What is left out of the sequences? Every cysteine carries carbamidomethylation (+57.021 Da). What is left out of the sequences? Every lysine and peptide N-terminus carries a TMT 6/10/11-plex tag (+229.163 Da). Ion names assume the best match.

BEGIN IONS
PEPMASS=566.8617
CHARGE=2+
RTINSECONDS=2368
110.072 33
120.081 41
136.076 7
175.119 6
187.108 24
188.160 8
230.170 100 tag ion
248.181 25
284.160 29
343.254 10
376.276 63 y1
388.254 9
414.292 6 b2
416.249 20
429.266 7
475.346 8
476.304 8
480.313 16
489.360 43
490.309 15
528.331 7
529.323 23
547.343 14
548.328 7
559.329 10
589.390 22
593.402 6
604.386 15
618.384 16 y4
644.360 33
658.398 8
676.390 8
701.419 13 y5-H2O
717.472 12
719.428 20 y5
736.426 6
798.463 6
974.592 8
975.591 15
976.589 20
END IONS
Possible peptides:
1. AITQGGK - 0.80

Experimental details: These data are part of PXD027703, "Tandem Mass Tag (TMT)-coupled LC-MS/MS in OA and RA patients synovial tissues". The material is from Homo sapiens. Synovial tissue lysed in SDT buffer (SDS, Tris, DTT), trypsin digestion, TMT labelling, high pH reversed-phase fractionation into fractions, LC-MS/MS on Q Exactive. Sample conditions: run type: fraction series; material: synovial tissue; mixed groups: rheumatoid arthritis pools and osteoarthritis pools; extract: high pH reversed-phase peptide fraction. Proteolytic enzyme: trypsin. These are HCD spectra acquired on Q Exactive.